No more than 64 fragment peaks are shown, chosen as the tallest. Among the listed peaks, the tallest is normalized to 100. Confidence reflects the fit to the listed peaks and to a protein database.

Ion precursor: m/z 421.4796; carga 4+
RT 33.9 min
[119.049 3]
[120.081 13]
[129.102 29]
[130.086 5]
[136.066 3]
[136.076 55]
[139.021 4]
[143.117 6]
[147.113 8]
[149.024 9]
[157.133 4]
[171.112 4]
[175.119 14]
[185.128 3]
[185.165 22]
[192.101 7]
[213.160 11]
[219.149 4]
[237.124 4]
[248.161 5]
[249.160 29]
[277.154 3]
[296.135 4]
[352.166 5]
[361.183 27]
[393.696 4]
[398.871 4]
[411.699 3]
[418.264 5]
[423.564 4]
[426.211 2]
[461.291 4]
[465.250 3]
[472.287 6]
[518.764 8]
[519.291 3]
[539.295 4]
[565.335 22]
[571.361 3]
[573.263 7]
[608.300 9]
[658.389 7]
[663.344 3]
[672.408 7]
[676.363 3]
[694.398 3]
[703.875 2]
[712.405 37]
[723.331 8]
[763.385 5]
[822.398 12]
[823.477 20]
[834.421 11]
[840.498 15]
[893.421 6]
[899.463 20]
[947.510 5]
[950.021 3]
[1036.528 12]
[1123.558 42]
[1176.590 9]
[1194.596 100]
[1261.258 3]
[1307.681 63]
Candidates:
- YIVLASHLGRPN(deam)GER (0.95)
Mods: deamidation on N12; Monoisotopic mass: 1681.8900 Da; Mass error: -0.4 ppm; From protein: Phosphoglycerate kinase (PGK1, P46273); Residues the ladder does not order: Y1-I2, G9-R10, P11-N12, G13-E14
Peak annotations:
m/z 175.119: y1
m/z 361.183: y3
m/z 573.263: y5
m/z 393.696: y7(2+)
m/z 899.463: y8
m/z 1036.528: y9
m/z 518.764: y9(2+)
m/z 1123.558: y10
m/z 1194.596: y11
m/z 398.871: y11(3+)
m/z 1307.681: y12
m/z 703.875: y13(2+)
m/z 277.154: b2
m/z 1176.590: y11-H2O
m/z 249.160: a2
m/z 143.117: int. LG-CO
m/z 157.133: int. LA-CO
m/z 171.112: int. LG
m/z 185.128: int. LA
m/z 185.165: int. IV-CO
m/z 213.160: int. IV
m/z 296.135: int. ASH
m/z 426.211: int. GRPN(deam)
m/z 136.076: immonium Y

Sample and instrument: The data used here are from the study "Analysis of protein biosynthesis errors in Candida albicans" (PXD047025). Sample source (organism): Candida albicans. Sample details: strain: T0; genotype: wild type; material: cells; medium: YPD; time: exponential phase (OD 1.0-1.5). The enzyme used for digestion was trypsin. The peptides were measured on Q Exactive.